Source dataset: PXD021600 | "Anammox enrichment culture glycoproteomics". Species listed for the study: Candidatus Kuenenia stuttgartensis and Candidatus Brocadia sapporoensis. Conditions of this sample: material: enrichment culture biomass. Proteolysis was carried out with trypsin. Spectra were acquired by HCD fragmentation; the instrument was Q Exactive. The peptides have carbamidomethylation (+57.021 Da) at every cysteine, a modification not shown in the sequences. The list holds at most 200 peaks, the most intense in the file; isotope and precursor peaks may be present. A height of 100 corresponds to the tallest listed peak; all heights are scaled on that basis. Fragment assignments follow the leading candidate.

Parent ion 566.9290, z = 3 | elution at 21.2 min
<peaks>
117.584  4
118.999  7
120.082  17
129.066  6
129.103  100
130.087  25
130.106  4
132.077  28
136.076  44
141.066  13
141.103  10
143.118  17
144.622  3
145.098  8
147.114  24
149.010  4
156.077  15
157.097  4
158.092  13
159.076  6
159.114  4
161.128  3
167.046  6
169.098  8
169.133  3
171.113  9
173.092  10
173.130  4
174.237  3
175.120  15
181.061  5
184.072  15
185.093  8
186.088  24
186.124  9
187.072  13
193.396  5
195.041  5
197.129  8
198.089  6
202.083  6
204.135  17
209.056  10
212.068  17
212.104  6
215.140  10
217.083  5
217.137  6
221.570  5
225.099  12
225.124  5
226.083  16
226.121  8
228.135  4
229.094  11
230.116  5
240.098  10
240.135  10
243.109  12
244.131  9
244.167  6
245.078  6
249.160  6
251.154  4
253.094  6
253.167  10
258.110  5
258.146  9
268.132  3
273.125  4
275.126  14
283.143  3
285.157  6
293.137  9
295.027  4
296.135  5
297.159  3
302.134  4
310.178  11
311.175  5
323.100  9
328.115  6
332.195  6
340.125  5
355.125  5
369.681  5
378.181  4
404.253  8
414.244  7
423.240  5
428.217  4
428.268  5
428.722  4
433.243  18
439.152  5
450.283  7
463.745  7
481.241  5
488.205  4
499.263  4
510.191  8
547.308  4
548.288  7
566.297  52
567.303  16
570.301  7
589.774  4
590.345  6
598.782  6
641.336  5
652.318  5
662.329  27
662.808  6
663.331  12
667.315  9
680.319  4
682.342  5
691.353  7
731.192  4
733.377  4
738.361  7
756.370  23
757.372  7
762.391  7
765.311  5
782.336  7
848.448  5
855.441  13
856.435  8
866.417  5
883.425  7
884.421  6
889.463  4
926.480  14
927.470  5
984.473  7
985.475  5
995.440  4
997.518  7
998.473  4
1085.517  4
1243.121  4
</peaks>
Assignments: y1-H2O+ at 129.103, y1-NH3+ at 130.087, int. GAG at 186.088, y1+ at 147.114, y8+ at 756.370, y5+ at 433.243, y2+ at 204.135, b2-NH3+ at 212.068, y10+ at 926.480, y9+ at 855.441, b2+ at 229.094, y2-H2O+ at 186.124, int. TAA at 244.131, y3-NH3+ at 258.146, int. TAA-H2O at 226.121, y8+ isotope at 757.372, y8-H2O+ at 738.361, y6+ at 570.301, y11+ at 997.518, y10++ at 463.745, int. TGA-H2O at 212.104, y14-H2O++ at 662.808, y4+ at 332.195, b3-NH3+ at 340.125, y8-H2O++ at 369.681, y7+ at 641.336, int. HTG at 296.135, int. TGA at 230.116, y11++ at 499.263, y9++ at 428.217, y1-H2O+ isotope at 130.106, int. ETA at 302.134, y9++ isotope at 428.722
Candidate: NNQDETAAVS(+27.99)AHTGAGK
Match confidence: good
Close rivals: none in contention
Modifications: formylation on S10 | Chemical formula: C67H107N23O29 | Theoretical neutral mass: 1697.7605 Da | Share of listed intensity explained: 32% | Bond coverage: 11 of 16 | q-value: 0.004 | Measured neutral mass: 1697.765 Da | Residues the ladder does not order: Q3-T6, G14-A15